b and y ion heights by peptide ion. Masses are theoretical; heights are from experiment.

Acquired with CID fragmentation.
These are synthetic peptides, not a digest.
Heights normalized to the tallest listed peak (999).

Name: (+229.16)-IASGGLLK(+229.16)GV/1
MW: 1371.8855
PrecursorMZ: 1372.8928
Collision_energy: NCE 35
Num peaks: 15
414.291 10 b2
501.323 20 b3
532.366 90 y3
558.345 30 b4
615.366 80 b5
645.450 70 y4
728.450 180 b6
758.534 20 y5
815.555 50 y6
841.534 220 b7
872.577 100 y7
959.609 160 y8
1030.646 320 y9
1198.792 999 b8
1255.814 300 b9

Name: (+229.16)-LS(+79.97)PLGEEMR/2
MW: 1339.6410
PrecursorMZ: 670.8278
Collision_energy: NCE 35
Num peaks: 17
306.159 200 y2
343.254 120 b1
367.679 20 y6^2
416.205 10 y7^2
435.202 90 y3
499.704 50 y8^2
510.253 120 b2
564.245 40 y4
607.305 280 b3
720.389 90 b4
734.350 20 y6
777.411 30 b5
831.403 999 y7
906.453 70 b6
998.401 30 y8
1035.496 130 b7
1166.537 60 b8

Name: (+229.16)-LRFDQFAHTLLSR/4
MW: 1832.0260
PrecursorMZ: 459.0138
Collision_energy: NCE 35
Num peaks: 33
175.119 60 y1
242.813 20 y6^3
244.663 10 y4^2
250.181 20 b2^2
262.151 60 y2
295.187 10 y5^2
315.515 20 y8^3
323.716 20 b3^2
343.254 30 b1
358.201 60 y9^3
363.716 30 y6^2
375.235 350 y3
381.229 999 b4^2
396.544 10 y10^3
399.235 20 y7^2
415.563 320 b8^3
445.258 320 b5^2
449.245 390 b9^3
472.769 180 y8^2
486.940 30 b10^3
488.319 190 y4
497.600 40 y12^3
499.355 50 b2
518.792 729 b6^2
524.635 50 b11^3
536.799 140 y9^2
553.645 150 b12^3
554.311 639 b7^2
589.367 170 y5
594.312 20 y10^2
622.841 300 b8^2
673.364 30 b9^2
761.451 20 b4

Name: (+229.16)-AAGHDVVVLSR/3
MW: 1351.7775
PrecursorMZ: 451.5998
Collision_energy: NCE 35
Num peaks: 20
175.119 10 y1
262.151 50 y2
283.666 210 b4^2
341.180 969 b5^2
372.244 10 b2
375.235 130 y3
390.714 999 b6^2
429.266 150 b3
440.248 460 b7^2
462.767 20 y8^2
474.303 430 y4
489.782 120 b8^2
491.277 20 y9^2
546.324 30 b9^2
566.325 30 b4
573.372 609 y5
589.840 10 b10^2
672.440 220 y6
681.352 20 b5
787.467 160 y7

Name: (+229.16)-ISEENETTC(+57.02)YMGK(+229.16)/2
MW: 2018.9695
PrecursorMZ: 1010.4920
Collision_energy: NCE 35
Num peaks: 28
343.254 190 b1
376.276 160 y1
430.286 170 b2
433.297 370 y2
494.743 20 y6^2
545.267 20 y7^2
559.329 260 b3
564.338 310 y3
688.371 340 b4
727.401 290 y4
795.852 40 y11^2
802.414 260 b5
839.369 30 y12^2
887.432 410 y5
931.457 769 b6
988.479 999 y6
1032.505 240 b7
1089.527 629 y7
1133.552 160 b8
1218.570 200 y8
1293.583 130 b9
1332.613 350 y9
1456.646 170 b10
1461.655 170 y10
1587.687 240 b11
1590.698 140 y11
1644.708 110 b12
1677.730 480 y12

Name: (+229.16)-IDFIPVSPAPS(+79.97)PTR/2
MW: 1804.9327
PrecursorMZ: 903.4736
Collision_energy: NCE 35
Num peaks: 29
343.254 110 b1
373.219 220 y3
446.700 20 y8^2
458.281 509 b2
496.234 20 y9^2
540.218 100 y4
544.760 30 y10^2
601.302 40 y11^2
605.350 350 b3
637.271 190 y5
674.837 50 y12^2
708.308 100 y6
718.434 999 b4
732.350 50 y13^2
805.360 310 y7
815.486 110 b5
892.392 80 y8
914.555 160 b6
991.461 190 y9
1001.587 260 b7
1088.514 549 y10
1098.640 40 b8
1169.677 470 b9
1201.598 60 y11
1266.729 20 b10
1348.666 190 y12
1433.728 20 b11
1463.693 60 y13
1631.828 30 b13

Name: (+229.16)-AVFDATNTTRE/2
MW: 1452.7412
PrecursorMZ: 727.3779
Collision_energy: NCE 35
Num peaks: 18
301.207 130 b1
400.276 130 b2
405.209 20 y3
506.257 20 y4
547.344 50 b3
620.300 40 y5
653.851 250 b10^2
662.371 999 b4
721.348 20 y6
733.408 40 b5
792.385 739 y7
834.456 60 b6
907.412 70 y8
948.499 50 b7
1049.547 30 b8
1054.480 150 y9
1150.594 20 b9
1153.548 100 y10

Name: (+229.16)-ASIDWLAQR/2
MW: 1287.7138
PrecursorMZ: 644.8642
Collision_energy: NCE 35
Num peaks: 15
301.207 50 b1
303.178 10 y2
374.215 20 y3
388.239 50 b2
487.299 20 y4
501.323 50 b3
616.350 999 b4
673.378 879 y5
788.405 50 y6
802.430 110 b5
901.489 30 y7
915.514 120 b6
986.551 120 b7
988.521 110 y8
1114.609 130 b8

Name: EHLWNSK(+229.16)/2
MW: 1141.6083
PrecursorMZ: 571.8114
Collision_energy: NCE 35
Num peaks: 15
267.109 328 b2
340.661 47 b5^2
376.276 437 y1
380.193 562 b3
382.219 62 y4^2
384.177 156 b6^2
438.761 62 y5^2
463.308 468 y2
507.290 453 y6^2
566.272 203 b4
577.351 453 y3
680.315 172 b5
763.430 999 y4
767.347 125 b6
876.514 780 y5

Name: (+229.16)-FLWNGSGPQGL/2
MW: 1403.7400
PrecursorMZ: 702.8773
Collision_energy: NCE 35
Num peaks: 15
377.239 133 b1
414.235 433 y4
471.256 566 y5
490.323 533 b2
558.288 200 y6
615.310 533 y7
676.402 999 b3
729.353 400 y8
790.445 599 b4
847.466 200 b5
915.432 233 y9
934.498 866 b6
991.520 766 b7
1028.516 67 y10
1216.631 67 b9

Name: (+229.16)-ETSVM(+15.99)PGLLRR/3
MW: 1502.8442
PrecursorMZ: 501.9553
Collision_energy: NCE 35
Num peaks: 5
175.119 333 y1
356.235 999 y6^2
646.361 999 b4
665.374 666 b10^2
711.462 666 y6

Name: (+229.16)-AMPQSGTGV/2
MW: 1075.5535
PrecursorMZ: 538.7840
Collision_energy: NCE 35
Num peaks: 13
175.108 160 y2
276.155 200 y3
301.207 120 b1
333.177 240 y4
420.209 719 y5
432.248 719 b2
645.320 599 y7
657.359 999 b4
744.391 480 b5
776.361 80 y8
801.413 519 b6
902.460 599 b7
959.482 160 b8